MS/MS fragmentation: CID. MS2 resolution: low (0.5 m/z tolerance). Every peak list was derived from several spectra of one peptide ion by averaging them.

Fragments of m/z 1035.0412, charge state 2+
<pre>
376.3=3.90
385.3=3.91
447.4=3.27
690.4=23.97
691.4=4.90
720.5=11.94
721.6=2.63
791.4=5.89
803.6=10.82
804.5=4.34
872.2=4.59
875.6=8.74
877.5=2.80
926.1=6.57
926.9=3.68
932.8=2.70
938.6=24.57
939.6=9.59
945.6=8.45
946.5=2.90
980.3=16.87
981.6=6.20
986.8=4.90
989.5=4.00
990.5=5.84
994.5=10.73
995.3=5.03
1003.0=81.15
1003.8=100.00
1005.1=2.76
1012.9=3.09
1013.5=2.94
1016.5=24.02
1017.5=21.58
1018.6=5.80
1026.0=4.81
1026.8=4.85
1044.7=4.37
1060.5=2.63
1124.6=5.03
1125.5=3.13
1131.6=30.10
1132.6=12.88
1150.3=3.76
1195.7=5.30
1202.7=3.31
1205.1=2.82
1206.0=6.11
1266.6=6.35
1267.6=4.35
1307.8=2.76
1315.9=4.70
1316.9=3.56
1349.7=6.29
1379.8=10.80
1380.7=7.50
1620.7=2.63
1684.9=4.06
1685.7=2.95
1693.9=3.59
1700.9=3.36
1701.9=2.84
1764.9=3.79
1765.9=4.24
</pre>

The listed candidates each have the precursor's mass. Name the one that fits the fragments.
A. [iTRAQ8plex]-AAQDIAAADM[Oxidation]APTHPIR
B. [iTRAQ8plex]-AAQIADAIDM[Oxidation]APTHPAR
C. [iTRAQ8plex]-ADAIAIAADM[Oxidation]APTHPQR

A ([iTRAQ8plex]-AAQDIAAADM[Oxidation]APTHPIR). How many b and y ions does each candidate match? 18 for A, 7 for B and 2 for C.

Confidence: high, 99%
Ions assigned: y3 385.3, y6 720.5, y7 791.4, y8 938.6, y10 1124.6, y11 1195.7, y12 1266.6, y13 1379.8, y16 1693.9, b1 376.3, b2 447.4, b4 690.4, b5 803.6, b7 945.6, b8 1016.5, b9 1131.6, b11 1349.7, b14 1684.9, b15-NH3 1764.9, b4 13C 691.4, y6 13C 721.6, b5 13C 804.5, y8 13C 939.6, b7 13C 946.5, y10 13C 1125.5, b9 13C 1132.6, y12 13C 1267.6, y13 13C 1380.7, b14 13C 1685.7, b15-NH3 13C 1765.9